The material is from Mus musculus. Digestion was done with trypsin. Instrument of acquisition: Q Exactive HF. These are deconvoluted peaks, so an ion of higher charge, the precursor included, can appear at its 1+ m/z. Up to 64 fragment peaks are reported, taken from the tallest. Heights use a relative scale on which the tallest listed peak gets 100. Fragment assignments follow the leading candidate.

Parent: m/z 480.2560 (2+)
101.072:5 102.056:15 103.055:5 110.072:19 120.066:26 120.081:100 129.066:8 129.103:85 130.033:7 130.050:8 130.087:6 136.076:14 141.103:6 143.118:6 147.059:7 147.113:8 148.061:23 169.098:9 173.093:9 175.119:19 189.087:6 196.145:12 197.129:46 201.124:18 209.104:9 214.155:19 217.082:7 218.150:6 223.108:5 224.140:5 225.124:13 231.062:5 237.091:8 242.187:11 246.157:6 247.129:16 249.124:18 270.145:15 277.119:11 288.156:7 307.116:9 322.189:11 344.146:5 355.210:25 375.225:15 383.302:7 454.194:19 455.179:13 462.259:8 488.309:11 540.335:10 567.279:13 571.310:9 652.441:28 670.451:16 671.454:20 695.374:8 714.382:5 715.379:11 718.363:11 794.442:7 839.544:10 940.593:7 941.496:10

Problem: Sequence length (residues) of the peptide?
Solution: It has 8 residues.

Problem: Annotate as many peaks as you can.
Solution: 101.072 -> a1 | 102.056 -> imm. E | 130.050 -> y1-H2O | 148.061 -> y1 | 214.155 -> a2 | 224.140 -> b2-H2O | 225.124 -> b2-NH3 | 247.129 -> y2 | 344.146 -> internal LDD | 375.225 -> y3 | 454.194 -> b4-H2O | 455.179 -> b4-NH3 | 488.309 -> y4 | 567.279 -> b5-H2O | 695.374 -> b6-H2O | 718.363 -> y6 | 794.442 -> b7-H2O

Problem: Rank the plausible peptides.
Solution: QLDDLKVE [99%]